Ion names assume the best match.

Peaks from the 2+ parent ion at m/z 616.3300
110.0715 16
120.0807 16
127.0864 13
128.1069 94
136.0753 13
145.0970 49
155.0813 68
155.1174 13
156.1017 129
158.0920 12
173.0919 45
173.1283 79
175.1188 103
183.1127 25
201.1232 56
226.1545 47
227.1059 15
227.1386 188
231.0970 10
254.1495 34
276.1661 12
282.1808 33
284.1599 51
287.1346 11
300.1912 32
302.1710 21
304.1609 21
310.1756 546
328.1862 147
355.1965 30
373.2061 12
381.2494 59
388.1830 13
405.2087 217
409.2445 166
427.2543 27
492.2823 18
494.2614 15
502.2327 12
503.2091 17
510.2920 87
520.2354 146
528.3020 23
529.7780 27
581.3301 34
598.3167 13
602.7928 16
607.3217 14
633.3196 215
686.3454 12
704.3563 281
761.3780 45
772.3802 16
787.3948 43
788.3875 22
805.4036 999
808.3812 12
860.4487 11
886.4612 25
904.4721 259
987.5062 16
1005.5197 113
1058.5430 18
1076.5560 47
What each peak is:
ion	m/z
a1	128.11
internal AT-CO	145.10
internal AT-H2O	155.08
b1	156.10
y1-NH3	158.09
internal AT	173.09
internal TV-CO	173.13
y1	175.12
internal TV-H2O	183.11
internal TV	201.12
b2	227.14
internal TE	231.10
internal TVT-H2O	284.16
y2-NH3	287.13
a3	300.19
internal TVT	302.17
y2	304.16
b3-H2O	310.18
b3	328.19
internal ATVT	373.21
y3-NH3	388.18
y3	405.21
b4-H2O	409.24
b4	427.25
y9-H2O^2	494.26
y4-NH3	503.21
b5-H2O	510.29
y4	520.24
b5	528.30
y10-H2O^2	529.78
b6-H2O	581.33
precursor-H2O^2	607.32
y5	633.32
y6-H2O	686.35
y6	704.36
y7-H2O	787.39
y7	805.40
y8-H2O	886.46
y8	904.47
y9-H2O	987.51
y9	1005.52
y10-H2O	1058.54
y10	1076.56
Possible identities:
#1 (+42.01)-LATVTALDTER, probability 0.99
Cleavages seen: 10 of 10
Protein: Kelch domain-containing protein 9 (KLHDC9, Q8NEP7)
Position in protein: 104-114
Organism: Homo sapiens
Precursor neutral mass: 1230.645 Da
Order taken from the database: none

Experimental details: Sampled organism(s): Homo sapiens. The peptides result from digestion with trypsin. The technique used to fragment the peptides was HCD.